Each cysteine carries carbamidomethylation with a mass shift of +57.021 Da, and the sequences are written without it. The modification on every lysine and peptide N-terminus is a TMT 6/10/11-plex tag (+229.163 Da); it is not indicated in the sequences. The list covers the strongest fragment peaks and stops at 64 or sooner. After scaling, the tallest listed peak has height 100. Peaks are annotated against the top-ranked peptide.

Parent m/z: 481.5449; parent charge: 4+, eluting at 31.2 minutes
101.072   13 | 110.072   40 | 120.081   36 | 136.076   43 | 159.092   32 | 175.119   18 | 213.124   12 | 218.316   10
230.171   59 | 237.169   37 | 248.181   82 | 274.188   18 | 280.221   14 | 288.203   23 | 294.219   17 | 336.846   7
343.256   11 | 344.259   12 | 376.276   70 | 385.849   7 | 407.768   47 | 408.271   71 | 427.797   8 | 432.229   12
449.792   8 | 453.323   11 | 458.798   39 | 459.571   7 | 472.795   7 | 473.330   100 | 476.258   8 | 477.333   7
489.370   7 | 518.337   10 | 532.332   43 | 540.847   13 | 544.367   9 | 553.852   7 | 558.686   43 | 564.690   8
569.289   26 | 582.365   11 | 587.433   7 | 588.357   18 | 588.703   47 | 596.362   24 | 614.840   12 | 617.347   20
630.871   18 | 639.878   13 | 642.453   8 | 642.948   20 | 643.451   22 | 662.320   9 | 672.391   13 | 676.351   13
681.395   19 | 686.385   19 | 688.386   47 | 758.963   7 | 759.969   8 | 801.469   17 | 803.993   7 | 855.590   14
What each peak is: immonium Q 101.07, immonium F 120.08, intact tag 230.17, y2++ 237.17, b1++ 294.22, y1 376.28, b3++ 408.27, b4-H2O++ 449.79, b4++ 458.80, y2 473.33, b5++ 532.33, y3 544.37, b1 587.43, b6++ 596.36, b7-H2O++ 630.87, b7++ 639.88, b8-H2O++ 681.40
Best match: KLDTFQSTAPK
Match confidence: confident
Modifications: only the fixed ones | Formula: C79[13C]12H150N17[15N]3O24 | Share of listed intensity explained: 40% | Source protein: ATP-dependent RNA helicase (Ddx24, A0A8I6AFW4) | Species: Rattus norvegicus | Precursor neutral mass: 1922.150 Da | Order taken from the database: L2-D3

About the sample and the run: The sample is from Rattus norvegicus. Sample details: material: adenohypophysis; multiplexed conditions: negative control and GnRH (gonadorelin) treated. The digesting enzyme was trypsin. The peptide ions were fragmented by HCD; the mass spectrometer was Q Exactive HF.